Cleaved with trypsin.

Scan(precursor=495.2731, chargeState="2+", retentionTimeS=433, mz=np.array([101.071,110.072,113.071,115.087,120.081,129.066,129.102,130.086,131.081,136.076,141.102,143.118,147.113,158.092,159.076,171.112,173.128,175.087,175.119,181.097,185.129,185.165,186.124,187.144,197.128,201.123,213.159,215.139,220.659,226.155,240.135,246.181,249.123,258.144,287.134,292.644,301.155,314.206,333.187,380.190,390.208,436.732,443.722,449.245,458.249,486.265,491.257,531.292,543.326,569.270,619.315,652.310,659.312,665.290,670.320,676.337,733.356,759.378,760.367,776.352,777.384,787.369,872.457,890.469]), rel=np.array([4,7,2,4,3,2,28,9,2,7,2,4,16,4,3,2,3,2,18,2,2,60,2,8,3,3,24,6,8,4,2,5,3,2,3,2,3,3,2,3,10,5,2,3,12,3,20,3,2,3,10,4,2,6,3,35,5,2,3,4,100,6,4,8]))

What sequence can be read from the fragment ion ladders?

With a charge of 2+, the precursor at m/z 495.2731 amounts to 988.532 Da as a neutral molecule.

The y ions, taken from the C-terminus, build up from water plus a proton (19.018):
y1 175.119: +156.101 = R
y3 333.187: +158.068 = a gap (could be A + S, or G + T, in either order)
y4 390.208: +57.021 = G
y5 491.257: +101.049 = T
y6 619.315: +128.058 = Q
y7 676.337: +57.022 = G
y8 777.384: +101.047 = T
y9 890.469: +113.085 = L/I
Subtract the last y ion from the whole peptide (MH+): 99.07 = V

From a start of one proton (1.007), the b ions read from the N-terminal end:
b2 213.159: +212.152 = a gap (could be L/I + V, in either order)
b3 314.206: +101.047 = T

Partial sequence: VLTGQTG{158.068}R. Leu and Ile weigh the same, so both are written L.

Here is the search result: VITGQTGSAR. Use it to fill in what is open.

The gap of 158.068 is SA, calculated 158.069.
The whole peptide comes to 988.530 Da, against 988.532 measured.

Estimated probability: 99%
Identified fragments: {"Q immonium": 101.071, "int(TG-CO)": 131.081, "y1-NH3": 158.092, "int(TG)": 159.076, "y1": 175.119, "a2": 185.165, "int(IT-CO)": 187.144, "int(IT-H2O)": 197.128, "b2": 213.159, "int(IT)": 215.139, "int(TGQ)": 287.134, "y6-H2O^2": 301.155, "b3": 314.206, "y3": 333.187, "y8-H2O^2": 380.190, "y4": 390.208, "y9-H2O^2": 436.732, "precursor-H2O^2": 486.265, "y5": 491.257, "y6": 619.315, "y7-NH3": 659.312, "y7": 676.337, "y8-H2O": 759.378, "y8": 777.384, "y9-H2O": 872.457, "y9": 890.469}